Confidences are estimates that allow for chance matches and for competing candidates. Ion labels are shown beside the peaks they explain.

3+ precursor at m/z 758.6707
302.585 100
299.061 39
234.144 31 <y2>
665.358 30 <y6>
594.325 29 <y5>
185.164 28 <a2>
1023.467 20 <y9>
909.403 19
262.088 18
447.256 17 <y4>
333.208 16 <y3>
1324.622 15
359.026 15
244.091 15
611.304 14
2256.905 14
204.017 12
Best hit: LVNM(ox)YQENDQNDEAFNVSK
How sure: highly likely
Modifications: oxidation on M4; Theoretical neutral mass: 2272.9906 Da; Share of listed intensity explained: 40%; Backbone bonds with an ion: 6 of 18; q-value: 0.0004; From protein: Nephrocystin 3-like N-terminal domain-containing protein (ASPBRDRAFT_162737, A0A1L9U5M6); Taxon: Aspergillus brasiliensis; Order not shown by the fragments: L1-Q10, N11-E13, S18-K19

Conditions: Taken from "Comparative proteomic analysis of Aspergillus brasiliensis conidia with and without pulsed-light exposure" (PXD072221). The specimen is from Aspergillus brasiliensis CBS 101740. The sample: strain: CBS 101740; material: conidia; treatment: untreated control; dose: 0 J/cm2. Protein digestion was performed with trypsin. Acquisition was done on Q Exactive HF.